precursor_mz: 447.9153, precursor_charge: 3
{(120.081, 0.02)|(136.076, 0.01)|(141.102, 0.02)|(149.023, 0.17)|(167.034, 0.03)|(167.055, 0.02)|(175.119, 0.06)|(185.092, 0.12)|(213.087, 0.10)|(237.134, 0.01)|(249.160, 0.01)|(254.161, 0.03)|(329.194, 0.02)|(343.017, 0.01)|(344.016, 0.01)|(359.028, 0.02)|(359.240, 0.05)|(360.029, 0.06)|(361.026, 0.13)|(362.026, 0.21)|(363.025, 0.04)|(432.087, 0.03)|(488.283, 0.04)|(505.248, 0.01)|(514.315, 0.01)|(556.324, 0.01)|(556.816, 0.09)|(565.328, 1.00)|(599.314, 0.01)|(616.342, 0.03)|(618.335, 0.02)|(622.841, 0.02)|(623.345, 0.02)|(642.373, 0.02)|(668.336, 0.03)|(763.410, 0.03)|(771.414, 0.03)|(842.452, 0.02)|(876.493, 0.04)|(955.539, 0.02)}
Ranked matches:
1. PDPRIFQEALR (confidence 0.99)
Source protein: Haloacid dehalogenase-like hydrolase domain-containing protein 3 (HDHD3, Q9BSH5)
Position in protein: 168-178
Taxon: Homo sapiens
Peak assignments: y9²⁺ (565.33), a2 (185.09), b2 (213.09), y9-NH3²⁺ (556.82), y1 (175.12), y3 (359.24), y4 (488.28), y7 (876.49), y5 (616.34), y6 (763.41), internal-PR (254.16), internal-PRIFQE (771.41), immonium F (120.08), internal-PRIFQ (642.37), y10²⁺ M+1 (623.35), y10²⁺ (622.84), y9-H2O²⁺ (556.32), y5-NH3 (599.31), internal-PRIF (514.32)

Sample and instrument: Source species: Homo sapiens. Digestion enzyme: trypsin. Which fragmentation method? HCD.